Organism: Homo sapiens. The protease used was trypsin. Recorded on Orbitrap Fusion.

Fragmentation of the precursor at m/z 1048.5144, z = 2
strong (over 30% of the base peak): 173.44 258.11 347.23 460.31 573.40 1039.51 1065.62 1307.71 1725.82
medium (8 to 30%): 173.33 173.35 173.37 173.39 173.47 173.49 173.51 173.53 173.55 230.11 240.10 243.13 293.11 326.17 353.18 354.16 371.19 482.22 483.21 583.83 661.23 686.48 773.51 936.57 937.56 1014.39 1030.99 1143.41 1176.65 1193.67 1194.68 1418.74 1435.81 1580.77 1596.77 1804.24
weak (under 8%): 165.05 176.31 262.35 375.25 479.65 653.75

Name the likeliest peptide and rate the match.
QEIEC[+58.0055]QNQEYSLLLSIK - high, 99%

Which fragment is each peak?
347.23 → y3
460.31 → y4
573.40 → y5
686.48 → y6
773.51 → y7
936.57 → y8
1065.62 → y9
1193.67 → y10
1307.71 → y11
1596.77 → y13
1725.82 → y14
258.11 → b2
371.19 → b3
1176.65 → y10-NH3
1418.74 → y12-NH3
240.10 → b2-H2O
353.18 → b3-H2O
354.16 → b3-NH3
482.22 → b4-H2O
483.21 → b4-NH3
1014.39 → b8-NH3
1143.41 → b9-NH3
230.11 → a2
1039.51 → precursor-H2O++
243.13 → internal EI
293.11 → internal EY

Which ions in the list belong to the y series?
y3, y4, y5, y6, y7, y8, y9, y10, y11, y13 and y14.